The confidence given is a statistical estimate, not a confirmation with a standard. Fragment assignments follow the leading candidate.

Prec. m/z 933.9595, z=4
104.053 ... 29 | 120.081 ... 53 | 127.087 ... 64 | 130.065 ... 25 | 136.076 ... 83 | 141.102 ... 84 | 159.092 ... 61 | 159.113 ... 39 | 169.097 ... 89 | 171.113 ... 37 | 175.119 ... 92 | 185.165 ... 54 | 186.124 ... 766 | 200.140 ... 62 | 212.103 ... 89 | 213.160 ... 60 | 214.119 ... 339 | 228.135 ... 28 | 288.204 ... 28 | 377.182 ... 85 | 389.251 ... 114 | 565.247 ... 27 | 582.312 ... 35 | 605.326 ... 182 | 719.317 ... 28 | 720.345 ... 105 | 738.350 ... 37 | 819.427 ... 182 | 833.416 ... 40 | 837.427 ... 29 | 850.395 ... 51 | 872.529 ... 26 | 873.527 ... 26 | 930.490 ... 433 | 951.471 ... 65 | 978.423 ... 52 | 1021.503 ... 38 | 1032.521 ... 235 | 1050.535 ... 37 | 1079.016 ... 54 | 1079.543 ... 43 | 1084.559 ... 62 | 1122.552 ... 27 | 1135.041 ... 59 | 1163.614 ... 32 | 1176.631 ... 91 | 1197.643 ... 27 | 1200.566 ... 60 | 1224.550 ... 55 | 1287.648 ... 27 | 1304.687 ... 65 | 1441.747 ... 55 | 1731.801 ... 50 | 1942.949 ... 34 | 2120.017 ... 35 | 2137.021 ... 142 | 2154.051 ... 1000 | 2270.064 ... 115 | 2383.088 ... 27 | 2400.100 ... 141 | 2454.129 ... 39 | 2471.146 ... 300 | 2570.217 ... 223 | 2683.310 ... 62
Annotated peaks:
* 175.12 = y1
* 288.20 = y2
* 389.25 = y3
* 605.33 = y5
* 930.49 = y8
* 1176.63 = y10
* 1304.69 = y11
* 1441.75 = y12
* 1942.95 = y16
* 2154.05 = y18
* 1135.04 = y19++
* 2400.10 = y20
* 1200.57 = y20++
* 2471.15 = y21
* 2570.22 = y22
* 2683.31 = y23
* 214.12 = b2
* 377.18 = b3
* 565.25 = b5
* 951.47 = b9
* 1050.54 = b10
* 1163.61 = b11
* 1287.65 = y11-NH3
* 2137.02 = y18-NH3
* 2383.09 = y20-NH3
* 2454.13 = y21-NH3
* 719.32 = b7-H2O
* 1032.52 = b10-H2O
* 186.12 = a2
* 171.11 = internal VA
* 185.17 = internal VI-CO
* 200.14 = internal QV-CO
* 212.10 = internal PN
* 213.16 = internal VI
* 228.14 = internal QV
* 104.05 = imm. M
* 120.08 = imm. F
* 136.08 = imm. Y
* 159.09 = imm. W
Possible sequences: {"NVYGMTALTVIVAMDPNNSWNHQVFPIDTDTIR": 0.99}
Modified residues: none
Elemental formula: C165H254N44O51S2
Monoisotopic mass: 3731.8076 Da
Backbone bonds with an ion: 19 of 32
Source protein: Pyridoxine kinase (pdxK, P39610)
Measured neutral mass: 3731.809 Da
Order taken from the database: N1-V2, G4-M5, T6-T9, P16-N17, N18-N21, V24-F25, P26-D28, T29-D30

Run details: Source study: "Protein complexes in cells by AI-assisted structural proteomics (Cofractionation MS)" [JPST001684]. Source species: Bacillus subtilis subsp. subtilis str. 168. B. subtilis 168 cells crosslinked in cell with DSSO or untreated, lysed, native size-exclusion co-fractionation, trypsin digestion, C18 cleanup; label-free LC-MS/MS on Q Exactive HF with Ultimate 3000, 90 min gradient; MaxQuant peak lists. The sample: strain: 168. Proteins were subjected to digestion with trypsin.